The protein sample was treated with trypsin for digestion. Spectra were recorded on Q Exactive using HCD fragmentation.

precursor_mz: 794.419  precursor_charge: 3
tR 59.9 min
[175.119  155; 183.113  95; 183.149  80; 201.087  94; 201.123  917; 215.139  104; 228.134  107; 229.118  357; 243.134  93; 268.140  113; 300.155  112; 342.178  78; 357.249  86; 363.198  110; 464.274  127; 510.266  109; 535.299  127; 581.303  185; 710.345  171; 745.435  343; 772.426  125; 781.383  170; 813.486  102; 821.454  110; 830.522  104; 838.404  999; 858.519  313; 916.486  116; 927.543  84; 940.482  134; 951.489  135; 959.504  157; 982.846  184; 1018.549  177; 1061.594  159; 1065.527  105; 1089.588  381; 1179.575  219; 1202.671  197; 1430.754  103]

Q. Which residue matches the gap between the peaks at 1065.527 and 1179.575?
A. Delta = 114.048; match: asparagine (N) (residue mass 114.043).

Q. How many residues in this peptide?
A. Length: 22 residues.

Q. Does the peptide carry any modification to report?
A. Yes. To be listed: cyclisation to pyroglutamate on the N-terminus and carbamidomethylation on C9.

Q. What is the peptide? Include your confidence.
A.
1) [-17.0265]-QRPLGPLLC[+57.0215]AINNLGAEAFSTR, probability 99%

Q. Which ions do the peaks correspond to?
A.
175.119	y1
201.087	internal-AE
228.134	internal-IN
268.140	b2
342.178	internal-INN
363.198	y3
510.266	y4
535.299	b5
581.303	y5
710.345	y6
745.435	b7
772.426	b14^2
781.383	y7
830.522	a8
838.404	y8
858.519	b8
951.489	y9
1018.549	b9
1061.594	a10
1065.527	y10
1089.588	b10
1179.575	y11
1202.671	b11
1430.754	b13